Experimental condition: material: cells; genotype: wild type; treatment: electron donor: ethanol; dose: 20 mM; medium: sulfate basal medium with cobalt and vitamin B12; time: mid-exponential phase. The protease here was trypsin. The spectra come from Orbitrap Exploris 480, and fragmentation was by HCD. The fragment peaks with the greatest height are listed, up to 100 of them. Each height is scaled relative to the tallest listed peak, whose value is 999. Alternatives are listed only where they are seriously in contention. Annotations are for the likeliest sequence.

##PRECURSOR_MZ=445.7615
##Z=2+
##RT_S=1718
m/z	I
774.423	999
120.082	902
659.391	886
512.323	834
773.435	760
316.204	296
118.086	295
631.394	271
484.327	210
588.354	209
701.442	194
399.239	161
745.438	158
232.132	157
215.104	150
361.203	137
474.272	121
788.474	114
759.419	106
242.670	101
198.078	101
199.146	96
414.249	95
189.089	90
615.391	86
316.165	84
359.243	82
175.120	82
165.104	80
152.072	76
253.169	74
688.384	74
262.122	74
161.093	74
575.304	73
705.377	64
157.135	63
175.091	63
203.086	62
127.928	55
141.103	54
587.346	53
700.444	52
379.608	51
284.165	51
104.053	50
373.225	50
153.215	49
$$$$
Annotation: 118.086: y1 +V, 232.132: y2 +N, 399.239: b3 +LRE, 512.323: b4 +L, 659.391: b5 +F, 773.435: b6 +N, 215.104: y2-NH3, 474.272: y4-H2O, 759.419: y6-H2O, 253.169: b2-NH3, 484.327: a4, 631.394: a5, 745.438: a6, 262.122: int. FN, 120.082: imm. F
First choice: LRELFNV
Probability: 0.95
Elemental formula: C41H67N11O11
Theoretical neutral mass: 889.5022 Da
Precursor mass error: +7.1 ppm
Intensity explained: 57%
Order taken from the database: L1-E3